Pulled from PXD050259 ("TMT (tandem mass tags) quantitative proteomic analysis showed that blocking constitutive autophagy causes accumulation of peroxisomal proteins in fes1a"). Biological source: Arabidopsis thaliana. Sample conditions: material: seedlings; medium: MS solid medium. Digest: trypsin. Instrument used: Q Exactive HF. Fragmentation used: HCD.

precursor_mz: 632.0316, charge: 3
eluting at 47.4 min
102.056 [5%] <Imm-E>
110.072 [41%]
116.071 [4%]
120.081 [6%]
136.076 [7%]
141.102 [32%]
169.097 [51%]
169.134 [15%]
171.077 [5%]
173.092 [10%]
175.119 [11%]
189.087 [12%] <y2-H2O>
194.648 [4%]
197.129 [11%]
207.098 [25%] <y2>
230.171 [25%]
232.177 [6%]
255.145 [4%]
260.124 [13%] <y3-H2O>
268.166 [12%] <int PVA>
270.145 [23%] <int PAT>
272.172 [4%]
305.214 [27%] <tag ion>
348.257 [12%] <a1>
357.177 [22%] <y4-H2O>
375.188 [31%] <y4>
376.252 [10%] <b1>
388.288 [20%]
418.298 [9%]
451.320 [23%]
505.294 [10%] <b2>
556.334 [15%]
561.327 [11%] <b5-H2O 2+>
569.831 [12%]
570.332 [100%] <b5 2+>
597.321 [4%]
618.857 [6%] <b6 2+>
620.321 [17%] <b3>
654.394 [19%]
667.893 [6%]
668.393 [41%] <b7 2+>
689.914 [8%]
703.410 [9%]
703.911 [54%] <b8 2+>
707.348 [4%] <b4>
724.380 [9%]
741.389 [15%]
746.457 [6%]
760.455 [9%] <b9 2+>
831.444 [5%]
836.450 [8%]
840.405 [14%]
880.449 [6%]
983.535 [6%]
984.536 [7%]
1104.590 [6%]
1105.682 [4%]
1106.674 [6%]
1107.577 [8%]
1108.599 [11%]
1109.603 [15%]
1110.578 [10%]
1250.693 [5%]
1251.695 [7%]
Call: [TMTpro]-AEDSK[TMTpro]PVAIPATS
Certainty: 99%
Molecular formula: C71[13C]14H142N16[15N]4O27; Calculated monoisotopic mass: 1893.0704 Da; Precursor error: +1.3 ppm; Intensity explained: 47%; Bonds covered: 10 of 12; Neutral mass: 1893.073 Da; Order not shown by the fragments: P10-A11, T12-S13